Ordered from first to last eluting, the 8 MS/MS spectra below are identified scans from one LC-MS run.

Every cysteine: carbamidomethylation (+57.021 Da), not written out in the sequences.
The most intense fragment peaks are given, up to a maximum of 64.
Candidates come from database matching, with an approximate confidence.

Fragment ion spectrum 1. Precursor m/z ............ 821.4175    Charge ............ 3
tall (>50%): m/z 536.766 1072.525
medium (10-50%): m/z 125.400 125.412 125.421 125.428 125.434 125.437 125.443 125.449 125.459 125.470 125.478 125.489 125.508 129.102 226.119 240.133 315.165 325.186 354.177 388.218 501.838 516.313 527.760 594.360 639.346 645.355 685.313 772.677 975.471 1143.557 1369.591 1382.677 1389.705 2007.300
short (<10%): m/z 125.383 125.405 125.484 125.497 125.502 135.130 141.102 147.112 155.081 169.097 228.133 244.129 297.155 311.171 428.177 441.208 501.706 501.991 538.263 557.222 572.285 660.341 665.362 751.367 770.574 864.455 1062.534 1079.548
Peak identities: 147.11 y1+ +K; 388.22 y4+ +PSG; 516.31 y5+ +K; 645.36 y6+ +E; 975.47 y10+; 1072.53 y11+ +P; 536.77 y11++; 1143.56 y12+ +A; 572.29 y12++; 1382.68 y15+ +PAA; 244.13 b2+ +DK; 315.17 b3+ +A; 639.35 b6+ +PVQ; 864.46 b8+ +PQ; 1079.55 b10+ +QS; 1389.71 b14+; 129.10 y1-H2O+; 527.76 y11-H2O++; 226.12 b2-H2O+; 297.16 b3-H2O+; 311.17 b6-H2O++; 141.10 int. AP-CO; 155.08 int. PG; 169.10 int. AP; 228.13 int. VQ; 240.13 int. PAA; 325.19 int. PVQ; 354.18 int. QPQ; 428.18 int. PGGTD; 441.21 int. PQQS; 538.26 int. PQQSP; 557.22 int. PGGTDE
Potential peptides:
1. DKAPVQPQQSPAAAPGGTDEKPSGK with an M+1 precursor, highly likely, 90%
Modifications: none
Protein: 26S proteasome non-ATPase regulatory subunit 2 (PSMD2, Q13200)
Precursor neutral mass: 2461.231 Da (M+1 peak)

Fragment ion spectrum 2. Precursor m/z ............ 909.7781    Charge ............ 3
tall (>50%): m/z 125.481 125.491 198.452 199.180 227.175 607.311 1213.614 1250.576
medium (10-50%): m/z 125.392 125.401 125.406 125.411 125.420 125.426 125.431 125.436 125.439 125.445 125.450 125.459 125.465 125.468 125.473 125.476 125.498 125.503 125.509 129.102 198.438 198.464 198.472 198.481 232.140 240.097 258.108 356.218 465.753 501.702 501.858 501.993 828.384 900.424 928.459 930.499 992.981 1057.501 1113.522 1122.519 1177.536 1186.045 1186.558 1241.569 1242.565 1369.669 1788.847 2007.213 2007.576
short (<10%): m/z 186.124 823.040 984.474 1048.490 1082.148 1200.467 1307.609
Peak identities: 232.14 y2+ +GR; 930.50 y8+; 465.75 y8++; 1213.61 y11+ +PGE; 607.31 y11++; 928.46 y17++; 992.98 y18++ +E; 1057.50 y19++ +E; 1186.05 y21++ +QE; 1250.58 y22++ +E; 227.18 b2+ +IL; 356.22 b3+ +E; 984.47 y18-NH3++; 1048.49 y19-H2O++; 1177.54 y21-NH3++; 1241.57 y22-H2O++; 199.18 a2+
Potential peptides:
1. ILEQEEEEEQAGKPGEPSKKEEGR with an M+1 precursor, highly likely, 90%
Modifications: none
Protein: Serrate RNA effector molecule homolog (SRRT, Q9BXP5)
Precursor neutral mass: 2726.312 Da (M+1 peak)

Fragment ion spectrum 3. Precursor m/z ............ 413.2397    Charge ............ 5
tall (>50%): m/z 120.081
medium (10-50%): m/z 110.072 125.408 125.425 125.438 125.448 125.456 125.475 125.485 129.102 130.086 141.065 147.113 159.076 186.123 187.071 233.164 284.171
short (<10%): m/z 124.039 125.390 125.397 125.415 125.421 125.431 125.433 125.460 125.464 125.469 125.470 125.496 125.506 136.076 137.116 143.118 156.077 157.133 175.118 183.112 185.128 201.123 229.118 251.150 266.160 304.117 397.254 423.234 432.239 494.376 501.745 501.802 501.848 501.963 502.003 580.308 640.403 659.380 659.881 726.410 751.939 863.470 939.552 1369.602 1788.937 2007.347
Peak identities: 147.11 y1+ +K; 284.17 y2+ +H; 397.25 y3+ +L; 726.41 y6+ +ESI; 863.47 y7+ +H; 432.24 y7++; 659.38 y11++; 751.94 y13++ +GK; 129.10 y1-H2O+; 130.09 y1-NH3+; 266.16 y2-H2O+; 423.23 y7-H2O++; 659.88 b12-H2O++; 233.16 a2+; 159.08 int. GE-CO; 183.11 int. SI-H2O; 186.12 int. GK; 187.07 int. GE; 201.12 int. SI; 229.12 int. LD; 251.15 int. IH; 110.07 H immonium; 120.08 F immonium
Potential peptides:
1. FIGELGKLDLIHESILHK, highly likely, 90%
Modifications: none
Precursor error: -0.1 ppm
Protein: Eukaryotic translation initiation factor 4 gamma 2 (EIF4G2, P78344)
Precursor neutral mass: 2061.162 Da

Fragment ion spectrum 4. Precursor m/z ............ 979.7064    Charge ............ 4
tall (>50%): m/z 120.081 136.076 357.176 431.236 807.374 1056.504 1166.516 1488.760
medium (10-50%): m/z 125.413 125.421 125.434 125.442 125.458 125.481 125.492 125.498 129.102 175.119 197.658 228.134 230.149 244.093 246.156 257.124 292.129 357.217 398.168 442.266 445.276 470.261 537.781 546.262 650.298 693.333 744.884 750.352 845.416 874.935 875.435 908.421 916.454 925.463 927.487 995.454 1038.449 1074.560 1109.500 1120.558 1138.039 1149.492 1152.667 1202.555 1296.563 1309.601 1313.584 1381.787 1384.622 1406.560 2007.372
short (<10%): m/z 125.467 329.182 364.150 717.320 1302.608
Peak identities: 175.12 y1+ +R; 246.16 y2+ +A; 431.24 y4+ +GQ; 546.26 y5+ +D; 693.33 y6+ +F; 750.35 y7+ +G; 807.37 y8+ +G; 908.42 y9+ +T; 995.45 y10+ +S; 1109.50 y11+ +N; 1166.52 y12+ +G; 1313.58 y13+ +F; 1384.62 y14+ +A; 230.15 b2+ +TK; 927.49 b10+; 1074.56 b11+ +F; 537.78 b11++; 874.94 b19++; 925.46 b20++ +T; 1056.50 b22++ +FD; 1138.04 b23++ +Y; 1149.49 y12-NH3+; 1296.56 y13-NH3+; 916.45 b20-H2O++; 244.09 int. AGD; 257.12 int. QQ; 292.13 int. YQ; 364.15 int. TFD; 398.17 int. PGAGD; 120.08 F immonium; 136.08 Y immonium; 875.44 b19++ isotope
Potential peptides:
1. TKKPGAGDTAFPGTGGFSATFDYQQAFGNSTGGFDGQAR with an M+1 precursor, highly likely, 85%
Modifications: none
Protein: RNA-binding protein 14 (RBM14, Q96PK6)
Precursor neutral mass: 3914.796 Da (M+1 peak)

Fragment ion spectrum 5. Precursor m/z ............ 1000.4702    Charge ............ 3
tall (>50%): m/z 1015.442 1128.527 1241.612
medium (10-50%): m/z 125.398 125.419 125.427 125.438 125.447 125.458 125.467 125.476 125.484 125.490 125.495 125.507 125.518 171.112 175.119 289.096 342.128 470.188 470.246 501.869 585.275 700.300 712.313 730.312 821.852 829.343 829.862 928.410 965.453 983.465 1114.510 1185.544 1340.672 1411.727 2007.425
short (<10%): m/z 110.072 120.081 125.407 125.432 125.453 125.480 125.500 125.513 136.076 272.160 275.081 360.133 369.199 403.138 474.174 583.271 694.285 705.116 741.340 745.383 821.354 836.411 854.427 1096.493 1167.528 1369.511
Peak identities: 175.12 y1+ +R; 369.20 y3+ +GH; 470.25 y4+ +T; 585.28 y5+ +D; 700.30 y6+ +D; 829.34 y7+ +E; 928.41 y8+ +V; 1015.44 y9+ +S; 1128.53 y10+ +L; 1241.61 y11+ +I; 1340.67 y12+ +V; 1411.73 y13+ +A; 171.11 b2+ +LG; 272.16 b3+ +T; 741.34 b7+; 854.43 b8+ +L; 983.47 b9+ +E; 1114.51 b10+ +M; 1185.54 b11+ +A; 836.41 b8-H2O+; 965.45 b9-H2O+; 1096.49 b10-H2O+; 1167.53 b11-H2O+; 275.08 int. NC; 289.10 int. CQ; 342.13 int. PDE; 360.13 int. CQA; 403.14 int. NCQ; 470.19 int. PDEQ; 474.17 int. ANCQ; 583.27 int. PDEQL; 712.31 int. PDEQLE; 110.07 H immonium
Potential peptides:
1. LGTPDEQLEMANCQAVILSVEDDTGHR with an M+1 precursor, highly likely, 90%
Modifications: only the fixed ones
Protein: Stalled ribosome sensor GCN1 (GCN1, Q92616)
Precursor neutral mass: 2998.389 Da (M+1 peak)

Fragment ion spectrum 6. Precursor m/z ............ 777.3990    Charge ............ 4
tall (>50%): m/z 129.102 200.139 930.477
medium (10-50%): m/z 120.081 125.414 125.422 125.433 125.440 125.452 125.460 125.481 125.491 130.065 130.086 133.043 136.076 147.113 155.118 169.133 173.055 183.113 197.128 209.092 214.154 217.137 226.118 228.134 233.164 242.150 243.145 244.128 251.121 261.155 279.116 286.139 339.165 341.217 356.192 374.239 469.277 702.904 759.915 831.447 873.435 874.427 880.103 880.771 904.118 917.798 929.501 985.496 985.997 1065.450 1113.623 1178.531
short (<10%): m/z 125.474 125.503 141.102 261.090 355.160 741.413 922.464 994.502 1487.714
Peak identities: 147.11 y1+ +K; 261.16 y2+ +N; 374.24 y3+ +L; 759.92 y13++; 930.48 y16++ +PED; 994.50 y17++ +Q; 228.13 b2+ +NL; 356.19 b3+ +Q; 469.28 b4+ +L; 129.10 y1-H2O+; 130.09 y1-NH3+; 243.15 y2-H2O+; 244.13 y2-NH3+; 873.44 y15-NH3++; 985.50 y17-H2O++; 986.00 y17-NH3++; 339.17 b3-NH3+; 200.14 a2+; 214.15 int. LQ-CO; 226.12 int. QP; 242.15 int. LQ; 251.12 int. FM-CO; 261.09 int. ME; 279.12 int. FM; 341.22 int. ILN; 355.16 int. QPE; 120.08 F immonium
Potential peptides:
1. NLQLFMENKQPEDDLFDRLNTGILNK with an M+1 precursor, highly likely, 90%
Modifications: none
Protein: DNA topoisomerase 1 (TOP1, P11387)
Precursor neutral mass: 3105.567 Da (M+1 peak)

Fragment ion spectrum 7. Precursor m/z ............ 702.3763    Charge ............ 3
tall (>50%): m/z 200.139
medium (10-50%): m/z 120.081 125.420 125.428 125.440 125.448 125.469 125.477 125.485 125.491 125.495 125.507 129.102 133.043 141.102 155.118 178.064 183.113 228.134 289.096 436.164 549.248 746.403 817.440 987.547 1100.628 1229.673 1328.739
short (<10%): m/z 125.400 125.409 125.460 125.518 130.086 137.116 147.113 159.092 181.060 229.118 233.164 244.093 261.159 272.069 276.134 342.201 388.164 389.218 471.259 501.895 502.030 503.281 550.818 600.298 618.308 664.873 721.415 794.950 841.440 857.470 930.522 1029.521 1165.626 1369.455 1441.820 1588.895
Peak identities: 147.11 y1+ +K; 503.28 y4+ +DQL; 618.31 y5+ +D; 746.40 y6+ +K; 817.44 y7+ +A; 930.52 y8+ +L; 987.55 y9+ +G; 1100.63 y10+ +I; 550.82 y10++; 1229.67 y11+ +E; 1328.74 y12+ +V; 664.87 y12++; 1441.82 y13+ +L; 721.42 y13++; 1588.90 y14+ +F; 794.95 y14++; 228.13 b2+ +NI; 388.16 b3+ +C; 129.10 y1-H2O+; 130.09 y1-NH3+; 600.30 y5-H2O+; 200.14 a2+; 229.12 int. VE; 233.16 int. FL-CO; 244.09 int. DQ; 261.16 int. FL; 276.13 int. QF; 289.10 int. CQ; 342.20 int. LVE; 389.22 int. QFL; 436.16 int. CQF; 549.25 int. ICQF; 120.08 F immonium; 133.04 C(cam) immonium
Potential peptides:
1. NICQFLVEIGLAKDDQLK with an M+1 precursor, highly likely, 90%
Modifications: only the fixed ones
Protein: Eukaryotic translation initiation factor 1 (EIF1, P41567)
Precursor neutral mass: 2104.107 Da (M+1 peak)

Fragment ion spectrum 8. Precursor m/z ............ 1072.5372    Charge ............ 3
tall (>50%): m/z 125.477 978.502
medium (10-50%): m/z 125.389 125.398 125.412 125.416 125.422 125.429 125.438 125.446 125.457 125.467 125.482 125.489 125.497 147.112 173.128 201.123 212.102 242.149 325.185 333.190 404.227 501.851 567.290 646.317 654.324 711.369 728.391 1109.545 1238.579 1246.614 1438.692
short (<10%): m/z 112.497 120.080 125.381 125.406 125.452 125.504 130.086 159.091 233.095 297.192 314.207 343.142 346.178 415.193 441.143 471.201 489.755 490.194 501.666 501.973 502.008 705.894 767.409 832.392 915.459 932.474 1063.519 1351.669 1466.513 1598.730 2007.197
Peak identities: 147.11 y1+ +K; 333.19 y2+ +W; 404.23 y3+ +A; 567.29 y4+ +Y; 654.32 y5+ +S; 767.41 y6+ +I; 978.50 y8+ +PN; 489.76 y8++; 1109.55 y9+ +M; 1238.58 y10+ +E; 1351.67 y11+ +I; 1438.69 y12+ +S; 1598.73 y13+ +C; 201.12 b2+ +SL; 314.21 b3+ +I; 728.39 b7+; 932.47 b9+ +GF; 130.09 y1-NH3+; 711.37 b7-NH3+; 915.46 b9-NH3+; 1246.61 b12-NH3+; 173.13 a2+; 212.10 int. PN; 233.10 int. TM; 242.15 int. LQ; 325.19 int. PNI; 343.14 int. MPN; 346.18 int. TMI; 415.19 int. NSNV; 490.19 int. CSIE; 646.32 int. PNISYA; 120.08 F immonium; 159.09 W immonium
Potential peptides:
1. SLINSNVGFVTMILQCSIEMPNISYAWK, almost certain, 99%
Modifications: only the fixed ones
Precursor error: +1.0 ppm
Protein: Nucleolar RNA helicase 2 (DDX21, Q9NR30)
Precursor neutral mass: 3214.590 Da

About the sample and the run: Source species: Homo sapiens. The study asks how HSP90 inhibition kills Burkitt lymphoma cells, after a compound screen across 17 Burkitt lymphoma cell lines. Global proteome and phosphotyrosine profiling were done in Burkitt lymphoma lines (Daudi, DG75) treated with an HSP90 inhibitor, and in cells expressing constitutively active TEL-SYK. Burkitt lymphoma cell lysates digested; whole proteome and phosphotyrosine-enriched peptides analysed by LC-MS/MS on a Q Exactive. Recorded for this sample: material: Burkitt lymphoma cells; extract: whole proteome; method: Q Exactive LC-MS/MS. Proteolysis: trypsin. Fragmentation was carried out by HCD.